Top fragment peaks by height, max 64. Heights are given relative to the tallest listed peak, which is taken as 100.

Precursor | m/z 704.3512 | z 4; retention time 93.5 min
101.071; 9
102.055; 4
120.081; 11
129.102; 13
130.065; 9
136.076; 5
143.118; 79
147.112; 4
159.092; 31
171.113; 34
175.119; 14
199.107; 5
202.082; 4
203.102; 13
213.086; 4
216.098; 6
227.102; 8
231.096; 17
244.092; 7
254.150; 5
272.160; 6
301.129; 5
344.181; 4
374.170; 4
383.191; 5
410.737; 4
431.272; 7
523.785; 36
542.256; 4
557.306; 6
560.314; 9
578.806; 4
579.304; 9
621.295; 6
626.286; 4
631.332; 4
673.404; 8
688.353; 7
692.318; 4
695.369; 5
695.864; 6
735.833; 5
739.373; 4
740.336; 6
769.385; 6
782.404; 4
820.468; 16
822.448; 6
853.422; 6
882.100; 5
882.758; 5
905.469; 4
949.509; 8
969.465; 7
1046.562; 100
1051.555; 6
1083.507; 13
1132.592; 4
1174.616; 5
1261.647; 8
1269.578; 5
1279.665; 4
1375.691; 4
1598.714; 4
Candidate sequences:
1) AVTELGRPDAENWNSQPEFLEQKR 0.99
Modified residues: none; Formula: C122H188N36O41; Monoisotopic mass: 2813.3733 Da; Explained intensity: 77%; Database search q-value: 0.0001; Measured neutral mass: 2813.376 Da; Residues the ladder does not order: A1-V2, E4-W13, Q22-K23
Peak labels:
* 101.071 = immonium Q
* 102.055 = immonium E
* 120.081 = immonium F
* 143.118 = a2
* 159.092 = immonium W
* 171.113 = b2
* 175.119 = y1
* 199.107 = PE-CO internal
* 202.082 = NS internal
* 203.102 = TE-CO internal
* 213.086 = PD internal
* 216.098 = SQ internal
* 227.102 = PE internal
* 231.096 = TE internal
* 244.092 = EN internal
* 254.150 = b3-H2O
* 272.160 = b3
* 301.129 = NW internal
* 344.181 = TEL internal
* 374.170 = PEF internal
* 383.191 = b4-H2O
* 410.737 = y6^2+
* 431.272 = y3
* 523.785 = y8^2+
* 560.314 = y4
* 578.806 = y9-H2O^2+
* 579.304 = y9-NH3^2+
* 631.332 = y10^2+
* 673.404 = y5
* 688.353 = y11^2+
* 820.468 = y6
* 882.100 = y22^3+
* 949.509 = y7
* 1046.562 = y8
* 1174.616 = y9
* 1261.647 = y10
* 1375.691 = y11

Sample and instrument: Sampled organism(s): Mus musculus. Enzyme: trypsin.